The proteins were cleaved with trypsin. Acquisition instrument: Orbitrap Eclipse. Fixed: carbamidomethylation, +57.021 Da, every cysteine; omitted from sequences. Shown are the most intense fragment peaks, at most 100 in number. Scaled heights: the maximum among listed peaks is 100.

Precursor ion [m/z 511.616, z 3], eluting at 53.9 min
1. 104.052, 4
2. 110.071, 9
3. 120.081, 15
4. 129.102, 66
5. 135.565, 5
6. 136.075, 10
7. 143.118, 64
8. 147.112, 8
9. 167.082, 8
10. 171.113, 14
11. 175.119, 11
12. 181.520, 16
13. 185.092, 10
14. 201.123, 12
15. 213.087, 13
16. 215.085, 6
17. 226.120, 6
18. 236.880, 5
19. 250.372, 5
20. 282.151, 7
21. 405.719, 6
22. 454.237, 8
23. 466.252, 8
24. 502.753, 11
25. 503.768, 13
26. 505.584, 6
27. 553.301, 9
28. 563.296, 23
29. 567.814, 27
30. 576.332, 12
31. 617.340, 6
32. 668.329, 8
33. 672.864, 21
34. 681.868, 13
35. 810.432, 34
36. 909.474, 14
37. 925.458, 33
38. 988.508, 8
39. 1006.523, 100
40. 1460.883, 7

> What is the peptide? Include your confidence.
AVEVKPGALDSFTAK
Certainty: 0.99

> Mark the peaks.
120.081 -> immonium F, 129.102 -> y1-H2O, 143.118 -> a2, 147.112 -> y1, 171.113 -> b2, 201.123 -> y2-NH3, 226.120 -> int. PGA, 503.768 -> y10^2+, 553.301 -> y5, 567.814 -> y11^2+, 617.340 -> y12^2+, 668.329 -> y6, 672.864 -> y13-H2O^2+, 681.868 -> y13^2+, 909.474 -> y9, 988.508 -> y10-H2O, 1006.523 -> y10

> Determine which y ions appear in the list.
y1, y5, y6, y9, y10, y11, y12 and y13.

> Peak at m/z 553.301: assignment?
m/z 553.301 is due to y5, that is, the last 5 residues (SFTAK), charge 1+.

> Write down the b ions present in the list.
b2.